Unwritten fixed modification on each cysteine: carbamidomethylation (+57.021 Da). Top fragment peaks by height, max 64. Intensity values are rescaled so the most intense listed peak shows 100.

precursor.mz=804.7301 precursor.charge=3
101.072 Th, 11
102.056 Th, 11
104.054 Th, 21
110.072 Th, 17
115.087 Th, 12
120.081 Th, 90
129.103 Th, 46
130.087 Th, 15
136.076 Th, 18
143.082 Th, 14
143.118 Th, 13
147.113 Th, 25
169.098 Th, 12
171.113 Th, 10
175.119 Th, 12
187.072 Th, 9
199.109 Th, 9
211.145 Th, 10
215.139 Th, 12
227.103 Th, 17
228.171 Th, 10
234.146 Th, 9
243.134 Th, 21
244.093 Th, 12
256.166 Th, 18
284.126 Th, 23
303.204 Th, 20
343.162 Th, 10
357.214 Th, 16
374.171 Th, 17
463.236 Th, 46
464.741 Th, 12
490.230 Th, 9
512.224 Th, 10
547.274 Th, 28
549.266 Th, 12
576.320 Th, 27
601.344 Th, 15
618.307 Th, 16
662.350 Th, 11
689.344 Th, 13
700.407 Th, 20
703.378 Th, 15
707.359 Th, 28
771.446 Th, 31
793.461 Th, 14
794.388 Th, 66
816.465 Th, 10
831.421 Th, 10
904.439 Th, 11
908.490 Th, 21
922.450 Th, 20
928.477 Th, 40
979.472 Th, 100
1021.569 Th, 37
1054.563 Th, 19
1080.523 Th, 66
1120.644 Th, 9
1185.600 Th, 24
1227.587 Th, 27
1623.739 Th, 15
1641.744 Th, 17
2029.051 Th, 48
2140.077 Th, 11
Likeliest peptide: VKELMVAPEGMFTGQSMLCGVK (99%)
PTMs: only the fixed ones
Calculated monoisotopic mass: 2411.1721 Da
Explained intensity: 67%
Bond coverage: 16 of 21
Protein match: 60S ribosomal protein L2, putative (Tb05.28F8.80, Q57W56)
Location: 72-93
Protein's organism: Trypanosoma brucei
Labelled peaks:
- 147.11: y1 +K
- 303.20: y3 +GV
- 463.24: y4 +C
- 576.32: y5 +L
- 707.36: y6 +M
- 794.39: y7 +S
- 922.45: y8 +Q
- 979.47: y9 +G
- 1080.52: y10 +T
- 1227.59: y11 +F
- 1641.74: y15
- 228.17: b2 +VK
- 357.21: b3 +E
- 601.34: b5 +LM
- 700.41: b6 +V
- 771.45: b7 +A
- 1054.56: b10 +PEG
- 1185.60: b11 +M
- 129.10: y1-H2O
- 130.09: y1-NH3
- 904.44: y8-H2O
- 1623.74: y15-H2O
- 211.15: b2-NH3
- 143.12: internal-VA-CO
- 169.10: internal-AP
- 171.11: internal-VA
- 187.07: internal-EG
- 199.11: internal-PE-CO
- 215.14: internal-EL-CO
- 227.10: internal-PE
- 243.13: internal-EL
- 284.13: internal-PEG
- 101.07: immonium Q
- 102.06: immonium E
- 104.05: immonium M
- 120.08: immonium F

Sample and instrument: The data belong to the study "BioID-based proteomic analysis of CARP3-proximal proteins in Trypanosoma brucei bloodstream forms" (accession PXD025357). The biological source of the sample is Trypanosoma brucei. Sample conditions: material: cells; time: bloodstream form. Proteolysis was carried out with trypsin. Data acquired on Q Exactive. The software merged each recognised isotope cluster into one peak at charge 1.